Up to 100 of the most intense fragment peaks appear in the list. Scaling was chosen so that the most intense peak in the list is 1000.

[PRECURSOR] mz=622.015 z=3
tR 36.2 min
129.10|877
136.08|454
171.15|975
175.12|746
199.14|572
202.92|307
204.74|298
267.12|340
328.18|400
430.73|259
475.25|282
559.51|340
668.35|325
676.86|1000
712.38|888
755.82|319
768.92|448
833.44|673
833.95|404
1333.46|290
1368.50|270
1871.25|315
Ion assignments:
y1+ 175.12
y12++ 676.86
y13++ 712.38
y14++ 768.92
y15++ 833.44
b2+ 199.14
b3+ 328.18
y12-NH3++ 668.35
a2+ 171.15
Candidate sequences:
1. VVEIAPAKDLPADVRDR 0.90
Monoisotopic mass: 1863.0214 Da; Bonds covered: 5 of 16; Protein match: Pyruvate carboxylase (ASPBRDRAFT_127560, A0A1L9UI34); Location: 280-296; Species: Aspergillus brasiliensis; Order taken from the database: P6-D16

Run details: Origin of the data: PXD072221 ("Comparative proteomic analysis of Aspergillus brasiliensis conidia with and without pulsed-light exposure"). Sample organism: Aspergillus brasiliensis CBS 101740. Proteins were cut into peptides with trypsin. Tandem mass spectra were obtained on Q Exactive HF.